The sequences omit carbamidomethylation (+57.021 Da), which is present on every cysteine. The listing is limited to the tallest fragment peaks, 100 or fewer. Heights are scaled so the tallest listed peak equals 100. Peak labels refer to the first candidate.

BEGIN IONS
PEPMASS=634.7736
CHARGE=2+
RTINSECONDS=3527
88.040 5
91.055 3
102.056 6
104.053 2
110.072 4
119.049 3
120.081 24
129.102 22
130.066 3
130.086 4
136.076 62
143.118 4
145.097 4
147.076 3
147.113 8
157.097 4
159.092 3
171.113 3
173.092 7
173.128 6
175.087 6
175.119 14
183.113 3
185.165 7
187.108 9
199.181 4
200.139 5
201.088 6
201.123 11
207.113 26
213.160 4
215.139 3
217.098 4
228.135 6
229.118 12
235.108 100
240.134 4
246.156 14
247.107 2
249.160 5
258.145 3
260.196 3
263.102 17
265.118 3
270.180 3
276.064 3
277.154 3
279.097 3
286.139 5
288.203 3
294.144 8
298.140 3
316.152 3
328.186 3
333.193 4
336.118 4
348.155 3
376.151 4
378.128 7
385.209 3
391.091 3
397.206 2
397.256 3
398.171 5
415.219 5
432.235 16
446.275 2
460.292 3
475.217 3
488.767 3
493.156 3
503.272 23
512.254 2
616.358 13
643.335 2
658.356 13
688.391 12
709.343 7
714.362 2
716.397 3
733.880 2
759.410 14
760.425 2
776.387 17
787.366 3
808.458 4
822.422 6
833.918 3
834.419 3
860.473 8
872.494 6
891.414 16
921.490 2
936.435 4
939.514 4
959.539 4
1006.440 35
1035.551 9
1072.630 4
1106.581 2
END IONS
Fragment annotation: 88.04 is a1, 120.08 is immonium F, 159.09 is immonium W, 175.12 is y1, 235.11 is a2, 246.16 is y2, 263.10 is b2, 378.13 is b3, 391.09 is int. DDC, 432.24 is y3, 493.16 is b4, 503.27 is y4, 616.36 is y5, 776.39 is y6, 891.41 is y7, 1006.44 is y8
Rank 1: DFDDCLAWAR
Certainty: very high, 99%
Runners-up: nothing close
Modified residues: only the fixed ones | Formula: C55H77N15O18S | Monoisotopic mass: 1267.5292 Da | Precursor mass error: +2.7 ppm | Measured neutral mass: 1267.533 Da | Stretches of unproven order: D1-F2

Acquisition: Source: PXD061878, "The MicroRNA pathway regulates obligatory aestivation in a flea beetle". The sample derives from Psylliodes chrysocephalus. Sample conditions: material: whole body, adult females (pool of 4). Digestion: trypsin. MS/MS on Q Exactive, fragmentation by HCD.